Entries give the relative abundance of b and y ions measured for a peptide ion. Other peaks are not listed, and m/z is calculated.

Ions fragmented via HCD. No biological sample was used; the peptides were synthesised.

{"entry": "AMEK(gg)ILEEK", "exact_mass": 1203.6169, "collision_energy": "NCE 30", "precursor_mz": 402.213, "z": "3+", "MZ": [147.113,203.085,259.645,276.155,287.636,332.127,405.198,437.256,518.282,574.265,631.366,687.349,873.504,1002.547], "abundance": [44.0,33.0,6.0,57.0,6.0,8.0,35.0,4.0,100.0,13.0,47.0,6.0,8.0,3.0], "ann": ["y1","b2","y4 2+","y2","b4 2+","b3","y3","y6 2+","y4","b4","y5","b5","y6","y7"]}

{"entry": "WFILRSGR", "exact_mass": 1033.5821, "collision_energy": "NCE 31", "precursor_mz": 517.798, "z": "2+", "MZ": [175.119,232.140,294.682,319.172,334.155,351.224,424.759,447.239,475.274,588.358,701.442,716.424,848.510,860.478], "abundance": [36.8,4.4,7.4,38.2,100.0,23.5,39.7,14.7,11.8,25.0,45.6,14.7,22.1,32.3], "ann": ["y1","y2","y5 2+","y3","b2","y6 2+","y7 2+","b3","y4","y5","y6","b5","y7","b7"]}

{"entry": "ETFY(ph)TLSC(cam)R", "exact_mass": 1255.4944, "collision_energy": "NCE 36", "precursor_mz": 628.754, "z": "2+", "MZ": [175.119,231.098,335.150,422.182,513.709,535.266,636.313,879.343,1026.411], "abundance": [21.0,6.0,16.0,65.0,9.0,41.0,100.0,72.0,23.0], "ann": ["y1","b2","y2","y3","y7 2+","y4","y5","y6","y7"]}

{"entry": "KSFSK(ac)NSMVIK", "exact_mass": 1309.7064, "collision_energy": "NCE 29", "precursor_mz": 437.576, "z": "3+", "MZ": [147.113,216.134,260.197,310.674,359.265,363.203,367.695,411.211,450.235,490.306,577.338,620.340,691.381,734.383,821.415,952.456,1051.524], "abundance": [100.0,9.0,78.0,2.0,47.0,18.0,2.0,14.0,19.0,34.0,61.0,24.0,58.0,7.0,13.0,9.0,6.0], "ann": ["y1","b2","y2","b5 2+","y3","b3","b6 2+","b7 2+","b4","y4","y5","b5","y6","b6","b7","b8","b9"]}

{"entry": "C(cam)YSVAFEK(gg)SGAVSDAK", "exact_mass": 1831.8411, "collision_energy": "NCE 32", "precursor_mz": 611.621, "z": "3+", "MZ": [147.113,218.150,324.101,333.177,411.133,420.209,488.757,519.277,581.239,590.314,626.812,647.336,662.331,728.307,734.368,755.381,976.506,1105.548,1252.617,1323.654], "abundance": [25.0,48.0,26.0,8.0,25.0,32.0,20.0,23.0,7.0,16.0,12.0,55.0,10.0,5.0,100.0,10.0,23.0,12.0,9.0,4.0], "ann": ["y1","y2","b2","y3","b3","y4","y9 2+","y5","b5","y6","y11 2+","y7","y12 2+","b6","y8","y14 2+","y9","y10","y11","y12"]}

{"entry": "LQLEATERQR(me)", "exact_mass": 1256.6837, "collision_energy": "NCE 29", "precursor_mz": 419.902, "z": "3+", "MZ": [189.135,237.151,242.150,317.193,352.196,387.714,452.236,508.778,572.807], "abundance": [4.0,4.0,9.0,1.0,2.0,15.0,17.0,100.0,35.0], "ann": ["y1","y3 2+","b2","y2","y5 2+","y6 2+","y7 2+","y8 2+","y9 2+"]}

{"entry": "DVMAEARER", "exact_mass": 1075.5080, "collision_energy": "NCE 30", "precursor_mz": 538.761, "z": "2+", "MZ": [175.119,215.103,266.154,304.162,330.675,346.143,366.193,417.180,431.714,460.263,481.248,546.223,660.342,731.379,773.361,862.420,902.404], "abundance": [24.0,20.0,16.0,3.0,2.0,9.0,4.0,4.0,21.0,1.0,100.0,2.0,5.0,8.0,2.0,6.0,10.0], "ann": ["y1","b2","y4 2+","y2","y5 2+","b3","y6 2+","b4","y7 2+","y3","y8 2+","b5","y5","y6","b7","y7","b8"]}

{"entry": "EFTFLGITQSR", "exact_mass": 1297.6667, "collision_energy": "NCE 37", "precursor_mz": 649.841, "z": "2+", "MZ": [175.119,262.151,277.118,378.166,390.210,491.257,604.341,661.363,774.447,921.515,1022.563], "abundance": [7.0,4.0,12.0,8.0,6.0,21.0,11.0,100.0,46.0,25.0,23.0], "ann": ["y1","y2","b2","b3","y3","y4","y5","y6","y7","y8","y9"]}